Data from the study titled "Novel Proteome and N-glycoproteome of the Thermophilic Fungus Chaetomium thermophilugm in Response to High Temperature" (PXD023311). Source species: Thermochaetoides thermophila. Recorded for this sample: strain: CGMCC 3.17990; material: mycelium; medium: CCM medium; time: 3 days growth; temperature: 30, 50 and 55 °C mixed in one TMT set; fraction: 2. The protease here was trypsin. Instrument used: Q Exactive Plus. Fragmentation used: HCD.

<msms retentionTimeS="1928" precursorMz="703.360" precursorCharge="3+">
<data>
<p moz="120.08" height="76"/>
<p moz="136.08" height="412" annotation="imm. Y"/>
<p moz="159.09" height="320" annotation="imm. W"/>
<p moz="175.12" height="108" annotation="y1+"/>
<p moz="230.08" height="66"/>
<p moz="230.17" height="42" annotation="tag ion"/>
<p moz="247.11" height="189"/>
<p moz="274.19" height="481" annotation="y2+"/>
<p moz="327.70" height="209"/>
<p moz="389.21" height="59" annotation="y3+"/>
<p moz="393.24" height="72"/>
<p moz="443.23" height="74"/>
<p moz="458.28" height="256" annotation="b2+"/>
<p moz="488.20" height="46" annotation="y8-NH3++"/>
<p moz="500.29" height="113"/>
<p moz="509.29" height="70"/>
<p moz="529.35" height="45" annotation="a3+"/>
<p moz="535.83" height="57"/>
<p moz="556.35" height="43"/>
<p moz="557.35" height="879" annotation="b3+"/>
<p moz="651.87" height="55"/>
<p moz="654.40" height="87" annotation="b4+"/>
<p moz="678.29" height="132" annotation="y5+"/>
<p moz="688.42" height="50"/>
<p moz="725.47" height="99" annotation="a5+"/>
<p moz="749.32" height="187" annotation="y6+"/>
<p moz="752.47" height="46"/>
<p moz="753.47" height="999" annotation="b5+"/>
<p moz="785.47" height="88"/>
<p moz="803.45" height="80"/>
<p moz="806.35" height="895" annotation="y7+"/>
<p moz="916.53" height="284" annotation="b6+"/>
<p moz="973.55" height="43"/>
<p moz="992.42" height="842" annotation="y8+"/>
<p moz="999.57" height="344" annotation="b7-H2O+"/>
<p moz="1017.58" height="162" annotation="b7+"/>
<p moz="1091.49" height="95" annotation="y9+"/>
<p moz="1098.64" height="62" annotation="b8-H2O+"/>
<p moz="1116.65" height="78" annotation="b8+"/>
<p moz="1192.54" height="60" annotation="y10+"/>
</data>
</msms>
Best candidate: (+229.16)-LDVPVYTVWGAC(+57.02)EDVR, probability 0.99
Mods: a TMT 6/10/11-plex tag on the N-terminus and carbamidomethylation on C12
Formula: C92[13C]4H147N22[15N]O28S
Calculated monoisotopic mass: 2107.0611 Da
Share of listed intensity explained: 84%
Backbone bonds with an ion: 13 of 15
Protein: DUF2433 domain-containing protein (CTHT_0043510, G0S8V0)
Position in protein: 242-257
Observed mass: 2107.058 Da
Residues whose order the peaks leave open: L1-D2, C12-E13